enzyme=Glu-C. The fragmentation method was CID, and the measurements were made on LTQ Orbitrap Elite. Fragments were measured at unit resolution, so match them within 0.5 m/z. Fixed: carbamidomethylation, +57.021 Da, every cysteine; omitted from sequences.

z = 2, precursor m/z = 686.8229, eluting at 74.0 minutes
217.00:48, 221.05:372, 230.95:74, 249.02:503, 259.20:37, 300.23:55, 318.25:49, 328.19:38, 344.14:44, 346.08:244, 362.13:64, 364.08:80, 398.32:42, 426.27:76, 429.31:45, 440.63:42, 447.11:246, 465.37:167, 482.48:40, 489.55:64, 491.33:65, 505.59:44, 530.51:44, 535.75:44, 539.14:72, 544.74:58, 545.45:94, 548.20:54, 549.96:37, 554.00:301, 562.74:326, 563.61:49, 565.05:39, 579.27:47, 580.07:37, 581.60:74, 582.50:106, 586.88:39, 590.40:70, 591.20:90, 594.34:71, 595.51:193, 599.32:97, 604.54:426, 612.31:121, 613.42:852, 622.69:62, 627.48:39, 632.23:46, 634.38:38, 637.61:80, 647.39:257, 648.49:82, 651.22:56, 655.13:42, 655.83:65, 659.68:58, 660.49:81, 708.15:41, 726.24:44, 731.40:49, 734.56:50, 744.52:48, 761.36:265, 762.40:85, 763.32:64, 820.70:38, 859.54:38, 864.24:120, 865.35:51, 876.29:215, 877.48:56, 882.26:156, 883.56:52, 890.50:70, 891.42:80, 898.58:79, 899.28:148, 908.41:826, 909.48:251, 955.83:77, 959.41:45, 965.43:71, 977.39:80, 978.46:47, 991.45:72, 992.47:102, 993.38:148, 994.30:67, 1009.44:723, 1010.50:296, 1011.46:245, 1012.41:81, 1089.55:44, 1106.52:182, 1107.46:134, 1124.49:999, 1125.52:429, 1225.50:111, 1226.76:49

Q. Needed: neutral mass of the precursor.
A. Evaluating 2 × (m/z − 1.00728) gives 1371.631 Da.

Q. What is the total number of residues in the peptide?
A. 11 amino acid residues.

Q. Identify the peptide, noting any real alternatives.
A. TFIERNFTDTE
Conf.: very high, 99%
Competing matches: none

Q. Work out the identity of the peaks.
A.
m/z 221.05: a2
m/z 249.02: y2
m/z 344.14: b3-H2O
m/z 346.08: y3-H2O
m/z 362.13: b3
m/z 364.08: y3
m/z 447.11: y4-H2O
m/z 491.33: b4
m/z 562.74: y9(2+) or b9(2+)
m/z 612.31: y5
m/z 613.42: b10(2+)
m/z 647.39: b5
m/z 648.49: b5 iso1
m/z 708.15: y6-H2O
m/z 726.24: y6
m/z 761.36: b6
m/z 762.40: b6 iso1
m/z 864.24: y7-H2O
m/z 882.26: y7
m/z 890.50: b7-H2O
m/z 891.42: b7-NH3
m/z 908.41: b7
m/z 909.48: b7 iso1
m/z 991.45: b8-H2O
m/z 992.47: b8-NH3
m/z 993.38: y8-H2O
m/z 1009.44: b8
m/z 1010.50: b8 iso1
m/z 1106.52: b9-H2O or y9-H2O
m/z 1124.49: y9
m/z 1125.52: y9 iso1
m/z 1225.50: b10

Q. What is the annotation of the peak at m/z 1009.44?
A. m/z 1009.44 is labelled b8, which refers to the first 8 residues (TFIERNFT), charge 1+.